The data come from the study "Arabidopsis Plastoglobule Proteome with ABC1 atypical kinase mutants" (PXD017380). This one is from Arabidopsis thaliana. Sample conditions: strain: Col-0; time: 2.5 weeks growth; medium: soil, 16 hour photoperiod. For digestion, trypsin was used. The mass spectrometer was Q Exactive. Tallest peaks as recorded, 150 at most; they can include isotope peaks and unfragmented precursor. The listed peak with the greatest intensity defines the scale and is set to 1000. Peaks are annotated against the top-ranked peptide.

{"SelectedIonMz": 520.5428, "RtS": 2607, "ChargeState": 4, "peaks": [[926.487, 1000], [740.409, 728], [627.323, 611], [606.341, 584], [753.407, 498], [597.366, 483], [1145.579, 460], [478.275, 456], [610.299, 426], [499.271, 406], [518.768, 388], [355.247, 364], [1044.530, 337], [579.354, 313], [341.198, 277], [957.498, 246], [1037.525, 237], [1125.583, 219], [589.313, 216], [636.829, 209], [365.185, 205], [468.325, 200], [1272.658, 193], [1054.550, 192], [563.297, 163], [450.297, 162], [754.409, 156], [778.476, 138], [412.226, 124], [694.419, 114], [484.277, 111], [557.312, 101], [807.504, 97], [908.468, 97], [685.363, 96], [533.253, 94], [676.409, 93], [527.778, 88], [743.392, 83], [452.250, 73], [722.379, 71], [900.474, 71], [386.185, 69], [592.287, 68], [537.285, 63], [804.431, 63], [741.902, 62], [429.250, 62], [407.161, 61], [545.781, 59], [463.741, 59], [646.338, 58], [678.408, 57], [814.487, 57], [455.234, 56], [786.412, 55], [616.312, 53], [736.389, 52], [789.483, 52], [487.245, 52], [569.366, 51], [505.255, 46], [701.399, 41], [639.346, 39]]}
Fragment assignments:
341.198	y3 +HGK
412.226	y4 +A
499.271	y5 +S
627.323	y6 +Q
740.409	y7 +I
926.487	y8 +W
463.741	y8^2
1054.550	y9 +Q
527.778	y9^2
1125.583	y10 +A
563.297	y10^2
1272.658	y11 +F
636.829	y11^2
741.902	y13^2 +PI
468.325	b4
597.366	b5 +E
694.419	b6 +P
807.504	b7 +I
610.299	y6-NH3
908.468	y8-H2O
455.234	y8-NH3^2
1037.525	y9-NH3
518.768	y9-H2O^2
579.354	b5-H2O
676.409	b6-H2O
789.483	b7-H2O
569.366	a5
386.185	int. AQW
429.250	int. PIFA
533.253	int. FAQW
557.312	int. PIFAQ
743.392	int. PIFAQW
Plausible peptides:
1. QILIEPIFAQWIQSAHGK (99%)
Mods: none | Chemical formula: C98H151N25O25 | Monoisotopic mass: 2078.1313 Da | Precursor error: +5.2 ppm | Explained intensity: 59% | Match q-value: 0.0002 | Measured neutral mass: 2078.142 Da